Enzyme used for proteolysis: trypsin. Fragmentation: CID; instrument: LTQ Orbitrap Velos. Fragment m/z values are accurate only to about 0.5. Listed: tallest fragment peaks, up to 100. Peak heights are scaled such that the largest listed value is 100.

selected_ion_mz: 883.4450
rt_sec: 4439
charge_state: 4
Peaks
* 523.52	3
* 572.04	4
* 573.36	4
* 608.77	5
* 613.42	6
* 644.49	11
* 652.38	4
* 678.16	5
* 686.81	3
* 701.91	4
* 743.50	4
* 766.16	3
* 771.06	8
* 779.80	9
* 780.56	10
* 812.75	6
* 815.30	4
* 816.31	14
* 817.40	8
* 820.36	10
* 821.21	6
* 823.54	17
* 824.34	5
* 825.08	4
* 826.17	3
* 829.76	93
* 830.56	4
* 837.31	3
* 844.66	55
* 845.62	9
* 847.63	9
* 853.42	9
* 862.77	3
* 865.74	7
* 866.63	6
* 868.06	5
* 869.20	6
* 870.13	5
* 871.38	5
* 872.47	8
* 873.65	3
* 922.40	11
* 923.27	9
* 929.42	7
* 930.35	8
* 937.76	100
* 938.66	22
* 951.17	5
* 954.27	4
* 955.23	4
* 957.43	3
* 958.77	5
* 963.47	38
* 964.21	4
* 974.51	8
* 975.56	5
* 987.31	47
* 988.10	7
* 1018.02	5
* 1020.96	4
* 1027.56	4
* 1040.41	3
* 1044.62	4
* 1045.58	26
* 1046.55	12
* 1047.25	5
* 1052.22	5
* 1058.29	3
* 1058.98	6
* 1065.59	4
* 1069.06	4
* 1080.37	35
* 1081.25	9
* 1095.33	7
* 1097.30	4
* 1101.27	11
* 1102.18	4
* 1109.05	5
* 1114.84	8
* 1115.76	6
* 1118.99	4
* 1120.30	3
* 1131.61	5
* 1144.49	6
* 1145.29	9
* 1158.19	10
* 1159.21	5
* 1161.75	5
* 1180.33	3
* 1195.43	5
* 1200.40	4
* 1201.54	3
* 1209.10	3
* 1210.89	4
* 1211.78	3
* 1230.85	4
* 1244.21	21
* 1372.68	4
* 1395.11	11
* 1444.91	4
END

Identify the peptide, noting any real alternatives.
VMEIKDEEAPTEWVWGEVVSTDKEVPSVTIK, confident

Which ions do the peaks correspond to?
644.49 y(6)+, 743.50 y(7)+, 779.80 b(13)++, 816.31 y(15)++, 829.76 y(22)+++ or b(14)++, 844.66 y(16)++, 853.42 y(23)+++, 922.40 b(15)++, 937.76 y(17)++, 963.47 b(25)+++, 974.51 b(8)+, 975.56 b(8)+ isotope, 987.31 y(18)++, 1045.58 b(9)+, 1046.55 b(9)+ isotope, 1080.37 y(19)++, 1101.27 y(29)+++, 1158.19 b(20)++, 1372.68 b(12)+, 1395.11 b(24)++

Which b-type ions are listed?
b8, b9, b12, b13, b15, b20, b24 and b25.

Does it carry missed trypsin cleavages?
2 missed: after K5 and K23.